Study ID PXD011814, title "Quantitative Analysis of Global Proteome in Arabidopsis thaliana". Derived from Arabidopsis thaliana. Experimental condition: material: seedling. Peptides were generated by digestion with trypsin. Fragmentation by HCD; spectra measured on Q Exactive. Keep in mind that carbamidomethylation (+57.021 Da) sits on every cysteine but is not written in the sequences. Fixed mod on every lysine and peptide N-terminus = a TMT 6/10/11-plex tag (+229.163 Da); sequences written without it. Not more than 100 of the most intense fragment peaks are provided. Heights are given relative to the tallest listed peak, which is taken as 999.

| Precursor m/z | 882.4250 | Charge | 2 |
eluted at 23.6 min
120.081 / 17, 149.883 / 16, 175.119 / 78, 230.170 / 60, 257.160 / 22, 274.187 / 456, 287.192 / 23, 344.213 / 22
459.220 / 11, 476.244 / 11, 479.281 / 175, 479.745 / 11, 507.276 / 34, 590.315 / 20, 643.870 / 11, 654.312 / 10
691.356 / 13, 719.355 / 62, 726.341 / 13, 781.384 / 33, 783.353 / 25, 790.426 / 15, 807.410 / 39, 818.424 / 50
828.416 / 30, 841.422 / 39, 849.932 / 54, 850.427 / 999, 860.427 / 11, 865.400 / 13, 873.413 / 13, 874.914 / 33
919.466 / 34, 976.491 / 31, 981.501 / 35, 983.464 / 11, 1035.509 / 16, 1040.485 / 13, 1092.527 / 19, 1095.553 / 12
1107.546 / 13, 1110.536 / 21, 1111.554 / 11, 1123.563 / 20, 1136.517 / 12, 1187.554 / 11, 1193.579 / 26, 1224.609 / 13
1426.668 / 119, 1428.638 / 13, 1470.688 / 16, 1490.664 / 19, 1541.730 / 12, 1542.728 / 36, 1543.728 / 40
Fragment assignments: 175.119 (y1); 274.187 (y2); 476.244 (y4); 781.384 (y7); 981.501 (y9); 1110.536 (y10); 287.192 (b1); 344.213 (b2); 507.276 (b3); 654.312 (b4); 783.353 (b5); 983.464 (b7); 1040.485 (b8); 1187.554 (b9); 1490.664 (b12); 257.160 (y2-NH3); 459.220 (y4-NH3); 865.400 (y8-NH3); 1092.527 (y10-H2O); 1193.579 (y11-CH4SO); 590.315 (b4-CH4SO); 719.355 (b5-CH4SO); 818.424 (b6-CH4SO); 919.466 (b7-CH4SO); 976.491 (b8-CH4SO); 1123.563 (b9-CH4SO); 1224.609 (b10-CH4SO); 1426.668 (b12-CH4SO); 479.281 (a3); 850.427 (precursor-CH4SO++); 873.413 (precursor-H2O++); 120.081 (imm. F); 230.170 (intact tag)
Possible sequences:
* GGYM[Oxidation]EVTGFTSDVR 99%
Modifications: oxidation on M4; Elemental formula: C73[13C]4H119N18[15N]O26S; Calculated monoisotopic mass: 1762.8399 Da; Intensity explained: 84%; Measured neutral mass: 1762.835 Da; Order not fixed by the main ion series: V6-T7, S11-D12